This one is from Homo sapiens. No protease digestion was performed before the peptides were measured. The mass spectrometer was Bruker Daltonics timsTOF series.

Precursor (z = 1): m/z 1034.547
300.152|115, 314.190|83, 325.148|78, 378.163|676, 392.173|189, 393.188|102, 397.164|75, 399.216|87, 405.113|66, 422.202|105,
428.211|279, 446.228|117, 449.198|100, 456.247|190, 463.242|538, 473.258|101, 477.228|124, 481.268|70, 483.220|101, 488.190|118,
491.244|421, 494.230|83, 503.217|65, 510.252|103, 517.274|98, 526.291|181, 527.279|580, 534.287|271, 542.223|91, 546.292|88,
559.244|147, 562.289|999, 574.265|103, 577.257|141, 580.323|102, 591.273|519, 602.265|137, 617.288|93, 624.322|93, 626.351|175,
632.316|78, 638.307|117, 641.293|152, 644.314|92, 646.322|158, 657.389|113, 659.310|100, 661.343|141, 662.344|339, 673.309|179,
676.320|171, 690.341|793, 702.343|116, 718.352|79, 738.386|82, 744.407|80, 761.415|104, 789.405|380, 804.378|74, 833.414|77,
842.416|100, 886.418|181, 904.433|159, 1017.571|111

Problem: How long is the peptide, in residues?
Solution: 9 residues in total.

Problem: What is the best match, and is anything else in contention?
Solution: VYDIAQVNL (99%)

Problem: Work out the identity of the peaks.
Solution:
mz,ion
300.152,DIA internal
378.163,b3
392.173,YDI internal
428.211,DIAQ internal
456.247,y4-NH3
473.258,y4
491.244,b4
527.279,y5-NH3
534.287,a5
562.289,b5
657.389,y6
662.344,a6
673.309,b6-NH3
690.341,b6
761.415,a7
789.405,b7
886.418,b8-NH3